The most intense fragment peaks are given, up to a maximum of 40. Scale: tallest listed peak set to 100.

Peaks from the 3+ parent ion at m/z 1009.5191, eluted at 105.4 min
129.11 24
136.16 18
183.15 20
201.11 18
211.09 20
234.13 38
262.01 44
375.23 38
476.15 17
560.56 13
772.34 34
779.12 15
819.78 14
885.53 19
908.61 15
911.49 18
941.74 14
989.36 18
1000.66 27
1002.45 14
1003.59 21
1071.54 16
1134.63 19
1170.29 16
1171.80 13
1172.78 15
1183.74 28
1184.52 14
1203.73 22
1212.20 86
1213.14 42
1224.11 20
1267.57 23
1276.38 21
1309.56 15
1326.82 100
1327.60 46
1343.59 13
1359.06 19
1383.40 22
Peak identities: y3^2 +LLR (201.11) | y6 +GWQ (772.34) | y7 +I (885.53) | y8 +D (1000.66) | y11 +ETL (1343.59) | y16^2 (989.36) | y19^2 +PYE (1183.74) | y20^2 +G (1212.20) | y21^2 +Q (1276.38) | y22^2 +T (1326.82) | y23^2 +I (1383.40) | b2 +NF (262.01) | b3 +I (375.23) | b4 +T (476.15) | b18^2 (1071.54) | a2 (234.13) | precursor-H2O^3 (1003.59) | imm. Y (136.16)
Sequences that fit:
1. NFITQGPYENRTVYETLDIGWQLLR, probability 0.99
Chemical formula: C138H208N36O41 | Precursor error: +1.9 ppm | Share of listed intensity explained: 57% | Bonds covered: 11 of 24 | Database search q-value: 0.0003 | Protein: V-type proton ATPase subunit B, brain isoform (Atp6v1b2, P62814) | Location: 461-485 | Organism: Mus musculus | Measured neutral mass: 3025.535 Da | Order not shown by the fragments: N1-F2, P7-E9, N10-Y14, E15-L17, G20-Q22, L23-R25

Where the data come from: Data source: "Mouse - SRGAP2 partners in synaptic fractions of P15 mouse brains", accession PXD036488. The sample was obtained from Mus musculus. The sample: strain: Swiss; material: brain synaptic membrane fraction; time: postnatal day 15; extract: co-immunoprecipitation, on-bead tryptic digest. For digestion, trypsin was used. Measured on Orbitrap Fusion (HCD). Fragment masses are of low resolution, good to about 0.5 m/z.